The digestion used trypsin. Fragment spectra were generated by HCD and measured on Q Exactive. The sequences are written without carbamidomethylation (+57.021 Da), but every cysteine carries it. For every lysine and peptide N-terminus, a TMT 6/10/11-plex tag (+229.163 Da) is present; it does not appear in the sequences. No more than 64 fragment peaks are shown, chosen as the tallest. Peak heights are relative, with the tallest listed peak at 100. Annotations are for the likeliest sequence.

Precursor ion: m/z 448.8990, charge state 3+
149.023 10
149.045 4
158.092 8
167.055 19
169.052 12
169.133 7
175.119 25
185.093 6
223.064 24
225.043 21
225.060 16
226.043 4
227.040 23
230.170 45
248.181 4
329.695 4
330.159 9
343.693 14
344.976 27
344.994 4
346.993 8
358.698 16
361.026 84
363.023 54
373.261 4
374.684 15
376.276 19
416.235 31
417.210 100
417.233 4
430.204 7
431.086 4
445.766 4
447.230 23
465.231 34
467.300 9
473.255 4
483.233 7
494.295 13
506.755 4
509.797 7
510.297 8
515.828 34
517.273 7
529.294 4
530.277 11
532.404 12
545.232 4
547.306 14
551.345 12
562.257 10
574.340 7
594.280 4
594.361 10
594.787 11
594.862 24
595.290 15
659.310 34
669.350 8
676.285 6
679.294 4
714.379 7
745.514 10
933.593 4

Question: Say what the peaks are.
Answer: {"y_1": 175.119, "y_4": 447.230, "y_5": 562.257, "y_6": 659.310, "y_6++": 330.159, "y_9++": 465.231, "b_2": 416.235, "b_3": 473.255, "b_4": 530.277, "b_5++": 343.693, "b_8++": 506.755, "y_1-NH3": 158.092, "y_4-NH3": 430.204, "y_5-NH3": 545.232, "b_5-NH3": 669.350, "int RPDN": 483.233, "whole tag": 230.170}

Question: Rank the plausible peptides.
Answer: ADGGRPDNTGR
Estimated confidence: very strong
Competing matches: n/a

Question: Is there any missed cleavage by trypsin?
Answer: There are none.

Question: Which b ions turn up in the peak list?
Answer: b2, b3, b4, b5 and b8.